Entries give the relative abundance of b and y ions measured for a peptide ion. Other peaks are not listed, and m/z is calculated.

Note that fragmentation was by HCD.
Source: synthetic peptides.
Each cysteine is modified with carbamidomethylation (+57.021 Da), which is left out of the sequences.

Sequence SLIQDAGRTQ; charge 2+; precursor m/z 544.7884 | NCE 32
147.08 5 y1+
201.12 57 b2+
248.12 6 y2+
266.65 2 y5++
314.21 9 b3+
324.16 1 y6++
388.19 5 y7++
404.23 3 y3+
442.27 1 b4+
444.73 4 y8++
461.25 25 y4+
532.28 58 y5+
557.29 1 b5+
628.33 1 b6+
647.31 100 y6+
775.37 97 y7+
841.45 3 b8+
888.45 31 y8+
942.50 1 b9+

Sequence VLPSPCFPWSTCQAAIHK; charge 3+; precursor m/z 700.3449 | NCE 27
147.11 2 y1+
213.16 15 b2+
284.17 6 y2+
397.26 2 y3+
414.21 2 y7++
464.74 6 y8++
468.29 4 y4+
508.25 4 y9++
539.33 5 y5+
601.29 1 y10++
649.82 19 y11++
723.35 13 y12++
803.37 4 y13++
827.42 8 y7+
851.90 100 y14++
895.41 15 y15++
928.47 7 y8+
943.94 77 y16++
1015.50 10 y9+
1201.58 2 y10+
1298.63 21 y11+
1445.70 2 y12+

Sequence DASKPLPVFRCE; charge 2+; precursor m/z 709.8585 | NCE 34
148.06 1 y1+
187.07 9 b2+
274.10 5 b3+
308.09 2 y2+
402.20 1 b4+
404.19 6 y6++
460.74 1 y7++
464.19 3 y3+
499.25 3 b5+
509.26 1 y8++
556.32 1 b10++
573.31 6 y9++
611.26 4 y4+
616.83 1 y10++
636.33 1 b11++
652.34 1 y11++
709.39 2 b7+
710.33 10 y5+
807.38 38 y6+
920.47 6 y7+
1017.52 100 y8+
1145.61 2 y9+
1232.65 1 y10+

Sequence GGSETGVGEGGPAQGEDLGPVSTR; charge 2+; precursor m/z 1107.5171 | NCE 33
175.12 20 y1+
202.08 6 b3+
276.17 13 y2+
331.12 10 b4+
363.20 52 y3+
432.17 7 b5+
489.19 16 b6+
559.32 42 y5+
588.26 14 b7+
616.34 87 y6+
645.28 5 b8+
663.84 11 y13++
729.43 100 y7+
774.33 5 b9+
844.45 42 y8+
888.37 4 b11+
973.49 12 y9+
1030.52 90 y10+
1158.57 27 y11+
1229.61 11 y12+
1326.66 56 y13+
1383.69 32 y14+
1440.71 75 y15+
1626.77 82 y17+
1782.86 5 y19+

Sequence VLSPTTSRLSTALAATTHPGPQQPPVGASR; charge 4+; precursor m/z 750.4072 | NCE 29
175.12 5 y1+
213.16 78 b2+
262.15 1 y2+
293.67 4 y6++
300.19 30 b3+
342.20 47 y7++
390.21 5 y4+
489.28 2 y5+
518.78 2 y10++
547.29 1 y11++
586.33 19 y6+
595.65 2 y18+++
595.82 45 y12++
599.34 4 b6+
607.84 4 b12++
664.35 8 y13++
683.38 46 y7+
714.87 7 y14++
765.39 16 y15++
800.76 1 y24+++
800.91 30 y16++
811.44 4 y8+
834.45 9 y25+++
836.43 40 y17++
837.45 19 b25+++
868.13 7 y26+++
892.97 11 y18++
900.48 64 y27+++
928.49 4 y19++
929.49 100 y28+++
967.18 13 y29+++
1036.55 4 y10+
1093.57 4 y11+
1094.59 3 b22++
1158.62 6 b23++
1190.63 21 y12+
1214.67 3 b12+

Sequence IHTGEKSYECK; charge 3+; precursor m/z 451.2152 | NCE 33
147.11 89 y1+
251.15 100 b2+
307.14 92 y2+
352.20 15 b3+
377.20 13 b7++
436.19 40 y3+
500.72 31 y8++
538.26 30 b5+
551.25 68 y9++
599.25 40 y4+
686.28 82 y5+
1000.44 20 y8+

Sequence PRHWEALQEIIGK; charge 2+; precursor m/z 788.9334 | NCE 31
147.11 9 y1+
204.13 44 y2+
254.16 10 b2+
317.22 30 y3+
389.19 3 b6++
391.22 3 b3+
430.30 9 y4+
445.74 3 b7++
509.76 19 b8++
559.34 5 y5+
574.29 100 b9++
577.30 4 b4+
630.83 35 b10++
687.37 10 b11++
706.34 9 b5+
715.88 4 b12++
777.38 6 b6+
800.49 3 y7+
871.52 3 y8+
890.46 11 b7+
1000.57 2 y9+
1018.52 7 b8+
1147.56 25 b9+
1186.65 1 y10+
1260.65 21 b10+
1323.71 3 y11+
1373.73 15 b11+
1430.75 5 b12+

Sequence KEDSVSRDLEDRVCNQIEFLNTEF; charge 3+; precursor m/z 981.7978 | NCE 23
166.09 18 y1+
295.13 19 y2+
373.17 5 b3+
396.18 20 y3+
459.22 6 b8++
510.22 19 y4+
623.30 5 y5+
637.80 8 b11++
715.85 4 b12++
765.38 12 b13++
770.37 9 y6+
845.40 5 b14++
899.41 20 y7+
902.42 11 b15++
917.43 23 b8+
966.45 16 b16++
1022.99 50 b17++
1087.51 95 b18++
1161.04 73 b19++
1217.59 100 b20++
1274.59 59 b11+
1274.61 59 b21++
1286.11 5 y21++
1325.13 18 b22++
1389.65 14 b23++

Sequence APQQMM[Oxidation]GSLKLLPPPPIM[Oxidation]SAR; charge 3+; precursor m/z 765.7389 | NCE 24
169.10 1 b2+
175.12 1 y1+
297.16 1 b3+
297.16 1 y5++
394.21 6 y7++
425.21 2 b4+
442.74 6 y8++
491.26 100 y9++
544.77 2 b10++
547.80 2 y10++
556.25 2 b5+
593.31 4 y5+
601.31 25 b11++
657.85 35 b12++
690.36 1 y6+
703.29 2 b6+
706.38 7 b13++
754.90 1 b14++
787.41 7 y7+
803.43 1 b15++
847.34 1 b8+
884.47 16 y8+
936.00 2 y17++
960.43 6 b9+
981.52 64 y9+
1000.03 2 y18++
1064.06 3 y19++
1088.52 2 b10+
1094.60 2 y10+
1201.61 3 b11+
1207.69 1 y11+
1314.69 23 b12+

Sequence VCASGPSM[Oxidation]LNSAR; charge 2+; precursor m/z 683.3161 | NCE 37
175.12 29 y1+
246.16 9 y2+
260.11 100 b2+
331.14 28 b3+
333.19 18 y3+
446.22 20 y8++
447.23 32 y4+
474.73 12 y9++
553.77 4 y11++
560.32 37 y5+
707.35 12 y6+
794.38 21 y7+
891.44 42 y8+
948.46 38 y9+
1035.49 47 y10+
1106.53 42 y11+
1266.56 5 y12+

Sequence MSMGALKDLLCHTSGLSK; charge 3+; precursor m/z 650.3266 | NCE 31
147.11 40 y1+
219.08 60 b2+
234.14 31 y2+
365.20 14 y7++
445.21 25 y8++
491.28 32 y5+
558.30 27 y10++
592.33 37 y6+
679.32 12 b12++
679.86 39 y12++
729.39 37 y7+
736.40 35 y13++
771.92 23 y14++
800.43 97 y15++
834.38 18 b8+
858.42 18 b16++
865.95 95 y16++
889.42 40 y8+
909.47 100 y17++
947.47 19 b9+
1115.59 13 y10+

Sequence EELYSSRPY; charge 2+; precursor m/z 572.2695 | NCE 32
182.08 2 y1+
259.09 36 b2+
279.13 16 y2+
372.18 5 b3+
386.68 1 y6++
435.24 4 y3+
522.27 22 y4+
609.30 100 y5+
772.36 75 y6+
865.41 3 b7+
885.45 37 y7+
1014.49 2 y8+

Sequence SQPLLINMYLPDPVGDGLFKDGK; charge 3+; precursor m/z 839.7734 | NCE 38
147.11 17 y1+
204.13 35 y2+
216.10 27 b2+
313.15 24 b3+
319.16 40 y3+
426.23 42 b4+
447.26 34 y4+
539.32 33 b5+
566.80 43 y11++
594.32 46 y5+
624.32 6 y12++
652.40 13 b6+
672.84 17 y13++
707.41 8 y6+
764.43 81 y7+
766.45 8 b7+
879.46 17 y8+
897.49 8 b8+
936.48 97 y9+
1035.55 17 y10+
1132.60 100 y11+
1247.63 8 y12+
1344.68 62 y13+
1457.76 13 y14+